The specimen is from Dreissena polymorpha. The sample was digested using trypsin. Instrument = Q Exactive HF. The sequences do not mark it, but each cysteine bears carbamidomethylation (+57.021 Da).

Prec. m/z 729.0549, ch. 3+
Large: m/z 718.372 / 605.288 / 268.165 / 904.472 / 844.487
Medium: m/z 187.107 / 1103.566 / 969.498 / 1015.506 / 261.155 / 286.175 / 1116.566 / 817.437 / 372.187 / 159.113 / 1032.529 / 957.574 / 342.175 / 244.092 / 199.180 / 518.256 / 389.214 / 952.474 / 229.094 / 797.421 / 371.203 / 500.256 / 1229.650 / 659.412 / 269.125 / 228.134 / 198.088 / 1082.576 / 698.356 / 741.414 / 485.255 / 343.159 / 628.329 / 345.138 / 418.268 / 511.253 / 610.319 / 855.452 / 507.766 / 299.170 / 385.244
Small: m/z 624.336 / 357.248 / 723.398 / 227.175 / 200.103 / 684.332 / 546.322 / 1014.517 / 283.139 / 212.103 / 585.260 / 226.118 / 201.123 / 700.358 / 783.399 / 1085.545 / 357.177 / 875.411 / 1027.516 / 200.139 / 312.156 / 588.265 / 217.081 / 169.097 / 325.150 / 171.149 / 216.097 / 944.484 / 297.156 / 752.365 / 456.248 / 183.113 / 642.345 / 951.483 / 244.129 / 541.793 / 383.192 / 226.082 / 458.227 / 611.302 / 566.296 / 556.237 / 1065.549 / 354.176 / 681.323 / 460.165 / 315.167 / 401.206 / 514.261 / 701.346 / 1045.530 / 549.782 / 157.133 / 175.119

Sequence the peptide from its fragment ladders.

Precursor m/z 729.0549 at 3+ works out to 2184.143 Da neutral mass.

The y ions, taken from the C-terminus, build up from water plus a proton (19.018):
y2 261.155: +242.137 = maybe E + L/I, or K + N; order not shown
y3 389.214: +128.059 = Q
y4 518.256: +129.042 = E
y5 605.288: +87.032 = S
y6 718.372: +113.084 = L/I
y7 817.437: +99.065 = V
y8 904.472: +87.035 = S
y9 1032.529: +128.057 = Q
y10 1103.566: +71.037 = A
Delta mass, final y ion to intact peptide (MH+): 1081.58 = residues left unassigned

Here is the b series, read from the N-terminus and starting from a proton (1.007):
b2 187.107: +186.100 = maybe S + V; order not shown
b3 286.175: +99.068 = V
b4 385.244: +99.069 = V
b6 628.329: +243.085 = maybe D + Q, or E + N, or G + W; order not shown
b7 741.414: +113.085 = L/I
b8 855.452: +114.038 = N
b9 969.498: +114.046 = N
b10 1082.576: +113.078 = L/I

The steps fix <gap 186.100>VV<gap 243.085>LNNLAQSVLSEQ<gap 242.137>, where a mass stands for residues that they leave open. I and L are not distinguished.

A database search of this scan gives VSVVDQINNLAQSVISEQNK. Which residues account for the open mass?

The gap of 186.100 is VS, calculated 186.100.
The gap of 243.085 is DQ, calculated 243.086.
The gap of 242.137 is NK, calculated 242.138.
Its calculated mass is 2184.139 Da, and the precursor gives 2184.143.

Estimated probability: 99%
Annotation:
mz,ion
159.113,a2
169.097,b2-H2O
183.113,IS-H2O internal
187.107,b2
198.088,QS-H2O internal
200.103,AQ internal
200.139,IN-CO internal
201.123,IS internal
216.097,QS internal
217.081,SE internal
228.134,IN internal
229.094,NN internal
244.092,DQ internal
244.129,y2-NH3
261.155,y2
268.165,b3-H2O
286.175,b3
297.156,QSV-H2O internal
299.170,NLA internal
315.167,QSV internal
342.175,INN internal
343.159,VDQ internal
345.138,SEQ internal
357.177,DQI internal
357.248,a4
371.203,y3-H2O
372.187,y3-NH3
385.244,b4
389.214,y3
456.248,VDQI internal
458.227,ISEQ internal
507.766,y9-H2O^2+
518.256,y4
588.265,y5-NH3
605.288,y5
610.319,b6-H2O
611.302,b6-NH3
628.329,b6
700.358,y6-H2O
701.346,y6-NH3
718.372,y6
723.398,b7-H2O
741.414,b7
817.437,y7
855.452,b8
904.472,y8
951.483,b9-H2O
952.474,b9-NH3
969.498,b9
1014.517,y9-H2O
1015.506,y9-NH3
1032.529,y9
1065.549,b10-NH3
1082.576,b10
1103.566,y10
Apparently also in the isolation window: KLPNATGDFTALINALQTAVK, charge 3, m/z 729.41; its peaks: y4 418.268, y5 546.322, y6 659.412, y8 844.487, b9 944.484, y9 957.574, b10 1045.530, b11 1116.566, b12 1229.650